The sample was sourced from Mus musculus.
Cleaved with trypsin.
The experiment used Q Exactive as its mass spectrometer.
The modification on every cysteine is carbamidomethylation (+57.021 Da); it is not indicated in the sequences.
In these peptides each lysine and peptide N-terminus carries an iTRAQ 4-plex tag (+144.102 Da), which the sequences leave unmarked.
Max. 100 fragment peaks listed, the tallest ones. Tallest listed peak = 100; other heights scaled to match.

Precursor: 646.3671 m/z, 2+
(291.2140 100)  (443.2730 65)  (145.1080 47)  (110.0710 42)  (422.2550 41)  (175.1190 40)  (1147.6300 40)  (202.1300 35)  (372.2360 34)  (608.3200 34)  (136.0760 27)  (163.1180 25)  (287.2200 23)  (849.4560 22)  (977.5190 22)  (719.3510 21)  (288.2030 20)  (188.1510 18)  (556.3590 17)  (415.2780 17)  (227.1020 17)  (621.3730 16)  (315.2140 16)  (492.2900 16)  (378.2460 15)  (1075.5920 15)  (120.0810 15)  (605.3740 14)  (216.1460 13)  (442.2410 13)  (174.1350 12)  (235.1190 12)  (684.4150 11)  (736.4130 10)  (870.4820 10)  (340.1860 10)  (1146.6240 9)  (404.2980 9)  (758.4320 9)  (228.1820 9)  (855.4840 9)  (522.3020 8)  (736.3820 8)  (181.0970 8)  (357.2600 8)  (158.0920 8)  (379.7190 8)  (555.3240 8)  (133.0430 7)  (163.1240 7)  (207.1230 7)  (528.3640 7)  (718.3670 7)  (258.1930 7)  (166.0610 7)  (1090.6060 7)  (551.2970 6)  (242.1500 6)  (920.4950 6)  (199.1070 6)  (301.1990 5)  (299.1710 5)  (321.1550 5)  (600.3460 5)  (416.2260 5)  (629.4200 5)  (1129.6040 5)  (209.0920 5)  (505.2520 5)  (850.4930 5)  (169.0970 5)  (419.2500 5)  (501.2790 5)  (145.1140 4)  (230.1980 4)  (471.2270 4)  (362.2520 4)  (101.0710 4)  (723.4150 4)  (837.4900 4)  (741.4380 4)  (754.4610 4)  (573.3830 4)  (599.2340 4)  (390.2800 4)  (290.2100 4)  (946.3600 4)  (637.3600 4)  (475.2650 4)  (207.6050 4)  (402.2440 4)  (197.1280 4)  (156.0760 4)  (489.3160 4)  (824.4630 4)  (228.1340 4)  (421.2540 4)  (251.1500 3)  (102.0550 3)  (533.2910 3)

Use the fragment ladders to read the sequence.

The precursor at m/z 646.3671 with charge 2+ has a neutral mass of 1290.720 Da.

The y ladder begins at 19.018 (water plus a proton) and is read from the C-terminus:
y1 291.2140: +272.1962 = K(+144.10)
y2 422.2550: +131.0410 = M
y3 551.2970: +129.0420 = E
y4 608.3200: +57.0230 = G
y5 736.3820: +128.0620 = Q
y6 849.4560: +113.0740 = L/I
y7 920.4950: +71.0390 = A
y8 977.5190: +57.0240 = G
y9 1090.6060: +113.0870 = L/I
How far from the last y ion to MH+? 201.12 = G with the terminal +144.10

b fragments, read from the N-terminus, starting with one proton (1.007):
b1 202.1300: +201.1227 = G with the terminal +144.10
b2 315.2140: +113.0840 = L/I
b3 372.2360: +57.0220 = G
b4 443.2730: +71.0370 = A
b5 556.3590: +113.0860 = L/I
b6 684.4150: +128.0560 = Q
b7 741.4380: +57.0230 = G
b8 870.4820: +129.0440 = E
Remaining mass between the last b ion and MH+ - H2O: 403.23 = a gap that fits K(+144.10) + M (order open)

Assigned peptide GIGALQGEMK, theoretical mass 1290.721 Da. The mass differences alone cannot distinguish L from I.

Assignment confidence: confident, 99%
Identified fragments: 101.0710: Imm-Q; 102.0550: Imm-E; 145.1080: tag ion; 174.1350: a1; 202.1300: b1; 242.1500: int LQ; 287.2200: a2; 291.2140: y1; 299.1710: int LQG; 315.2140: b2; 372.2360: b3; 415.2780: a4; 416.2260: y6-H2O^2+; 422.2550: y2; 443.2730: b4; 528.3640: a5; 533.2910: y3-H2O; 551.2970: y3; 556.3590: b5; 608.3200: y4; 637.3600: prec-H2O^2+; 684.4150: b6; 718.3670: y5-H2O; 719.3510: y5-NH3; 736.3820: y5; 741.4380: b7; 849.4560: y6; 870.4820: b8; 920.4950: y7; 977.5190: y8; 1090.6060: y9